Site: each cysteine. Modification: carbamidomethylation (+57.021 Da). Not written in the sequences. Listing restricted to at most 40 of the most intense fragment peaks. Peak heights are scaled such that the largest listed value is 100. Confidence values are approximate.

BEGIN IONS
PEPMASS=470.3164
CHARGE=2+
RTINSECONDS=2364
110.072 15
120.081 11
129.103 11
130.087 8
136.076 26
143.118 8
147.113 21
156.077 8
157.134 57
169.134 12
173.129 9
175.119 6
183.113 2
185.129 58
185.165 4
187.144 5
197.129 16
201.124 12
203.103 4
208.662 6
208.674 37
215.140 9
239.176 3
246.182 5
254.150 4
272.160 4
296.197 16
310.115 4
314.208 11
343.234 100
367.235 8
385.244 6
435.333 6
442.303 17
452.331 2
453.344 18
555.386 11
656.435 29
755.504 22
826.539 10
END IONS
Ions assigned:
147.113	y1
246.182	y2
343.234	y3
442.303	y4
555.386	y5
656.435	y6
755.504	y7
826.539	y8
185.129	b2
385.244	b4
129.103	y1-18
130.087	y1-17
367.235	b4-18
157.134	a2
169.134	internal-VP-28
173.129	internal-VT-28
183.113	internal-VT-18
187.144	internal-TI-28
197.129	internal-VP
201.124	internal-VT
215.140	internal-TI
254.150	internal-AVT-18
272.160	internal-AVT
296.197	internal-VPV
314.208	internal-VTI
Matches:
1. LAVTIVPVK, 99%
PTMs: none
Elemental formula: C45H82N10O11
Calculated monoisotopic mass: 938.6165 Da
Error: +1.9 ppm
Intensity explained: 74%
Cleavages seen: 8 of 8
Precursor neutral mass: 938.618 Da
Order not fixed by the main ion series: none

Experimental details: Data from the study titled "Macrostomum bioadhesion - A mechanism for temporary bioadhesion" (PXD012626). Sample: Macrostomum lignano. Sample details: strain: DV1; material: tail tissue; extract: deglycosylated. Proteins were subjected to digestion with trypsin. How were the spectra acquired? On Q Exactive, using HCD.